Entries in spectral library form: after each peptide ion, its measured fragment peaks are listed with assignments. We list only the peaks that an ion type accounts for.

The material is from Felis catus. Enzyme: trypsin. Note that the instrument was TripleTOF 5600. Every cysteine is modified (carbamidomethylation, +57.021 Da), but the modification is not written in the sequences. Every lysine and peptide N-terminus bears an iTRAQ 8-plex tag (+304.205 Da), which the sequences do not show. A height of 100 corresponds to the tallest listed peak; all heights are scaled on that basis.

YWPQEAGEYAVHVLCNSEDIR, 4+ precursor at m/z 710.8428
110.072 = 48 immonium H
136.076 = 99 immonium Y
159.092 = 70 immonium W
175.122 = 52 y1
226.118 = 55 PQ internal
288.204 = 100 y2
293.114 = 12 EY internal
305.210 = 41 cleaved tag
355.159 = 32 PQE internal
440.281 = 37 a1
468.273 = 71 b1
619.309 = 13 y5
626.355 = 30 a2
654.346 = 53 b2
879.470 = 19 b4
893.374 = 14 y7
1006.452 = 33 y8
1105.519 = 17 y9
1242.595 = 13 y10
Assignment confidence: 0.99

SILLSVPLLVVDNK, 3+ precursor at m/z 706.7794
305.208 = 34 cleaved tag
324.226 = 41 PLL internal
392.245 = 40 b1
451.314 = 63 y1
477.324 = 11 a2
487.313 = 24 b2-H2O
505.323 = 93 b2
565.354 = 64 y2
618.415 = 100 b3
680.395 = 29 y3
731.496 = 41 b4
779.465 = 36 y4
800.513 = 16 b5-H2O
818.523 = 42 b5
878.516 = 19 y5
899.590 = 17 b6-H2O
917.593 = 35 b6
1127.721 = 14 b8
Assignment confidence: 0.99

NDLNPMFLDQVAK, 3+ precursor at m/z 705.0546
305.211 = 6 cleaved tag
419.262 = 5 b1
451.320 = 22 y1
522.354 = 40 y2
534.281 = 34 b2
621.420 = 9 y3
732.464 = 4 y4-NH3
744.383 = 4 b4-NH3
761.404 = 100 b4
858.460 = 5 b5
989.500 = 4 b6
1136.587 = 6 b7
Assignment confidence: 0.99